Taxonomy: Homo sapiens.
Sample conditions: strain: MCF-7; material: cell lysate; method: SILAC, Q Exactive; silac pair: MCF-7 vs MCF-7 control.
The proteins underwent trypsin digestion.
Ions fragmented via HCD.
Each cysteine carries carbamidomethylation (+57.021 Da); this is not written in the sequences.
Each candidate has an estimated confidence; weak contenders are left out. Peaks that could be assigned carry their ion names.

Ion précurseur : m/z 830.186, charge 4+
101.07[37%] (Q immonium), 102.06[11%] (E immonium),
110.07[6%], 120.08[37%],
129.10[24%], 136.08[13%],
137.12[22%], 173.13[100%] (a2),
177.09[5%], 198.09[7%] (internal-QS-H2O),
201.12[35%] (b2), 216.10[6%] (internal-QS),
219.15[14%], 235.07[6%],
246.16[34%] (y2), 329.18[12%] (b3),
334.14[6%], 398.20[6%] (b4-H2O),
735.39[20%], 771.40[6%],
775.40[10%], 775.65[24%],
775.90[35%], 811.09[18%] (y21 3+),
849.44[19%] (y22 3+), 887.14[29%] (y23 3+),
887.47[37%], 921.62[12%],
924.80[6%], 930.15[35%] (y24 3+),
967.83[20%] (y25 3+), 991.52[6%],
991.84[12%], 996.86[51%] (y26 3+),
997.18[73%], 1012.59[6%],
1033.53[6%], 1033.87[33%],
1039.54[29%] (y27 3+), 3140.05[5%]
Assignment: TVQSLEIDLDSMRNLKASLENSLREVEAR via the M+1 peak, 85%
Molecular formula: C138H238N42O50S
Intensity explained: 51%
Source protein: Keratin, type I cytoskeletal 18 (KRT18, P05783)
Organism: Homo sapiens
Neutral mass: 3316.715 Da (M+1 peak)
Stretches of unproven order: T1-V2, L9-E27, A28-R29